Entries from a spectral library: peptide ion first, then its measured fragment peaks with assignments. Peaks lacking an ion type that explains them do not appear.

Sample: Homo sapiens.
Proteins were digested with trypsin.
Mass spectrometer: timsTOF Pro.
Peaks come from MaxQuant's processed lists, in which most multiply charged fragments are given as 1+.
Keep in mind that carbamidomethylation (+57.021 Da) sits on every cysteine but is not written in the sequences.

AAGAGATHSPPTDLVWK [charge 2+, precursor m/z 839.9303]
328.16 / 1 b5
333.19 / 11 y2
411.19 / 3 int(PPTD)
432.26 / 3 y3
500.24 / 1 b7
545.34 / 4 y4
619.30 / 2 b8-H2O
623.35 / 2 int(PPTDLV)
637.31 / 8 b8
673.84 / 1 b15++
696.34 / 2 y13-NH3++
706.33 / 3 b9-H2O
724.34 / 17 b9
768.89 / 1 y15++
858.48 / 1 y7
955.53 / 12 y8
1042.56 / 5 y9
1134.52 / 3 b13
1179.63 / 1 y10
1247.60 / 4 b14
1280.67 / 2 y11
1318.68 / 1 a15
1346.67 / 2 b15
1408.72 / 4 y13
1519.75 / 2 y15-NH3
1532.76 / 1 b16
1678.86 / 100 p
Conf.: 99%